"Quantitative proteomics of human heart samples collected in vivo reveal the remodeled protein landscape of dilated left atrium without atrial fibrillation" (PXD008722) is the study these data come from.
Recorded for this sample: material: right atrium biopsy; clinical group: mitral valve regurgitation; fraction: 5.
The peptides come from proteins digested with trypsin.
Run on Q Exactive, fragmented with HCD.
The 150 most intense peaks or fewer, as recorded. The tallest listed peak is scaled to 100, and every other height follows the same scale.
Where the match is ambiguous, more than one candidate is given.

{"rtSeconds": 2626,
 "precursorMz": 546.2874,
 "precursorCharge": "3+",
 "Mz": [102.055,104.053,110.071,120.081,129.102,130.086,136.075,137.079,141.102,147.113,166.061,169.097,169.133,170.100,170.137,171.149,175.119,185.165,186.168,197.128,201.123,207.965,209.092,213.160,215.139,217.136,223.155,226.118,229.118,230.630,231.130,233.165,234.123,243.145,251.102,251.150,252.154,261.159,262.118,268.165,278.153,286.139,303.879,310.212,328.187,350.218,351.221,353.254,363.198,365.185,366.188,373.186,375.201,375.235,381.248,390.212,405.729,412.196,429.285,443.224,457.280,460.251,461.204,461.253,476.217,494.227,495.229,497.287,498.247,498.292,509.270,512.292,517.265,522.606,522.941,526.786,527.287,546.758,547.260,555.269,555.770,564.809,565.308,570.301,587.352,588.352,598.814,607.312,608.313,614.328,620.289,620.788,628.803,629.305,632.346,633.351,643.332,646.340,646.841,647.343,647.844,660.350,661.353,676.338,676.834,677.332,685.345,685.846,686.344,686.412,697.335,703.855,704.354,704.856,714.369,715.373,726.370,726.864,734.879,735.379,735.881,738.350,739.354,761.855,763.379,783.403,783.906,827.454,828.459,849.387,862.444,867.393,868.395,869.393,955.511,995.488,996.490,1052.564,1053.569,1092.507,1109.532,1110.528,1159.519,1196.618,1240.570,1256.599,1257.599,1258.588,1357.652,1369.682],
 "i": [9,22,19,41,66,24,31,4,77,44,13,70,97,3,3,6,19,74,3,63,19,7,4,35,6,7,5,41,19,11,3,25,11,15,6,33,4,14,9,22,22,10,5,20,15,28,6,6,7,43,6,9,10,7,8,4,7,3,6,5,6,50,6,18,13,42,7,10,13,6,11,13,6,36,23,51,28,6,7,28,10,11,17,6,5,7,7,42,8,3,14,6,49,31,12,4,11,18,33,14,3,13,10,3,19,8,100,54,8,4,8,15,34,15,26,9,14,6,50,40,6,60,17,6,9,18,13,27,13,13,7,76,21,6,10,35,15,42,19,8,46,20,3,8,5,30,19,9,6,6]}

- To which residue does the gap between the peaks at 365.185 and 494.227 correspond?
  Measured gap 129.042 versus residue mass 129.043: a match to glutamate (E).

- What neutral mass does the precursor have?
  In daltons, 1635.840, from (m/z − 1.00728) × 3.

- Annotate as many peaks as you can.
  147.113 [y1]; 278.153 [y2]; 365.185 [y3]; 494.227 [y4]; 607.312 [y5]; 738.350 [y6]; 867.393 [y7]; 995.488 [y8]; 498.247 [y8^2+]; 1109.532 [y9]; 555.269 [y9^2+]; 1256.599 [y10]; 628.803 [y10^2+]; 1369.682 [y11]; 685.345 [y11^2+]; 734.879 [y12^2+]; 783.403 [y13^2+]; 522.606 [y13^3+]; 169.097 [b2]; 268.165 [b3]; 381.248 [b4]; 129.102 [y1-18]; 130.086 [y1-17]; 476.217 [y4-18]; 849.387 [y7-18]; 1092.507 [y9-17]; 620.289 [y10-17^2+]; 676.338 [y11-18^2+]; 676.834 [y11-17^2+]; 726.370 [y12-17^2+]; 141.102 [a2]; 353.254 [a4]; 169.133 [internal-PV-28]; 185.165 [internal-VL-28]; 197.128 [internal-PV]; 213.160 [internal-VL]; 233.165 [internal-LF-28]; 234.123 [internal-FN-28]; 243.145 [internal-NK]; 261.159 [internal-LF]; 262.118 [internal-FN]; 310.212 [internal-PVL]; 375.201 [internal-LFN]; 390.212 [internal-FNK]; 457.280 [internal-PVLF]; 461.204 [internal-MIES]; 102.055 [immonium E]; 104.053 [immonium M]; 120.081 [immonium F]; 170.100 [b2 M+1]; 170.137 [internal-PV-28 M+1]; 186.168 [internal-VL-28 M+1]; 366.188 [y3 M+1]; 495.229 [y4 M+1]; 522.941 [y13^3+ M+1]; 555.770 [y9^2+ M+1]; 608.313 [y5 M+1]; 620.788 [y10-17^2+ M+1]; 629.305 [y10^2+ M+1]; 677.332 [y11-17^2+ M+1]; 685.846 [y11^2+ M+1]; 686.344 [y11^2+ M+2]; 735.379 [y12^2+ M+1]; 735.881 [y12^2+ M+2]; 739.354 [y6 M+1]; 783.906 [y13^2+ M+1]; 868.395 [y7 M+1]; 869.393 [y7 M+2]; 996.490 [y8 M+1]; 1110.528 [y9 M+1]; 1257.599 [y10 M+1]

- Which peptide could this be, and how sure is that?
  APVLFNKEMIESMK - near certain, 99%